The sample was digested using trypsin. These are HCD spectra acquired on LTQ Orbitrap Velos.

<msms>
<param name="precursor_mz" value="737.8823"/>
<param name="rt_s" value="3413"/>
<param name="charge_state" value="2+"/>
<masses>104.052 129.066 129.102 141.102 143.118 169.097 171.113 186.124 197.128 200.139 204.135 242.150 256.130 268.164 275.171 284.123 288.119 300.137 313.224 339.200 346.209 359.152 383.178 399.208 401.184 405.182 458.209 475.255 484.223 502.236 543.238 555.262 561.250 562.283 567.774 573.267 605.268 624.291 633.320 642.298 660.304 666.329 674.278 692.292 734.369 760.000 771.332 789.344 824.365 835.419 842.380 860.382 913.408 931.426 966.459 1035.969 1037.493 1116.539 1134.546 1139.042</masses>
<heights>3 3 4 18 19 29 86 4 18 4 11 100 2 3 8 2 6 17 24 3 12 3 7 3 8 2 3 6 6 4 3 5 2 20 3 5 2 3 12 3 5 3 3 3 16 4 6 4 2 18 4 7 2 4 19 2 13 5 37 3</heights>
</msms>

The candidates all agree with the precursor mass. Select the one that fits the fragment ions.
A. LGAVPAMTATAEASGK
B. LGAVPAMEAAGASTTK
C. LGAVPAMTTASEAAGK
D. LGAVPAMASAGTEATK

The answer is LGAVPAMTTASEAAGK, option C. Matched b and y fragment ions: 10 for A, 7 for B, 14 for C and 7 for D.

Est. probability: 0.99
Ions assigned: b3 242.150, b2 171.113, y12 1134.546, int(PA) 169.097, y6 562.283, a2 143.118, y10 966.459, int(VP) 197.128, int(PA-CO) 141.102, y9 835.419, int(PAM) 300.137, y8 734.369, y11 1037.493, y7 633.320, y4 346.209, y2 204.135, y3 275.171, int(PAMT) 401.184, y5 475.255, int(ASE) 288.119, y12-H2O 1116.539, int(PAMTTA) 573.267, y2-H2O 186.124, int(PAMTT) 502.236, y1-H2O 129.102, int(VPAM) 399.208, imm(M) 104.052, int(AVP) 268.164, int(AVPA) 339.200, y12 2+ 567.774, int(GA) 129.066, int(AMTT) 405.182